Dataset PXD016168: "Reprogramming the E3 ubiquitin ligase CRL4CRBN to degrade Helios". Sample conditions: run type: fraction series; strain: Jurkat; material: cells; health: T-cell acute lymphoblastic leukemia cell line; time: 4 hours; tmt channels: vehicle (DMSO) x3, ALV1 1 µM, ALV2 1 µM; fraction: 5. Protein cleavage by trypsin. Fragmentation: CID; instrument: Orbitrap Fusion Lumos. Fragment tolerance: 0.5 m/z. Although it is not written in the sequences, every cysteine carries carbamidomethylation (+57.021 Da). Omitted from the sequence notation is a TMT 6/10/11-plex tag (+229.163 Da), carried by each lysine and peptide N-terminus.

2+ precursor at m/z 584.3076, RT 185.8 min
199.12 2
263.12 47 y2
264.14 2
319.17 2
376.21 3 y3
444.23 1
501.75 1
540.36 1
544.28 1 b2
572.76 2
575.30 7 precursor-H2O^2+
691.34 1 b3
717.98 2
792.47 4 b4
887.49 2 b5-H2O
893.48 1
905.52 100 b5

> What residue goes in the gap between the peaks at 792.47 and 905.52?
The gap comes to 113.05. The residue that fits is leucine or isoleucine (L/I), residue mass 113.08.

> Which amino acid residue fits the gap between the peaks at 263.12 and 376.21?
The step is 113.09; leucine or isoleucine (L/I) has residue mass 113.08 and matches it.

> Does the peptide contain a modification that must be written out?
Yes. Modification list: oxidation on M7.

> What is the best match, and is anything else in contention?
  WQFTLPM[Oxidation] - very high, 99%

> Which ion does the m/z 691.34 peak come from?
The m/z 691.34 peak is b3, meaning the first 3 residues (WQF), charge 1+.

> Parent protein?
Pre-mRNA-processing-splicing factor 8 (PRPF8, Q6P2Q9), residues 228 to 234.

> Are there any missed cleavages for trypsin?
No.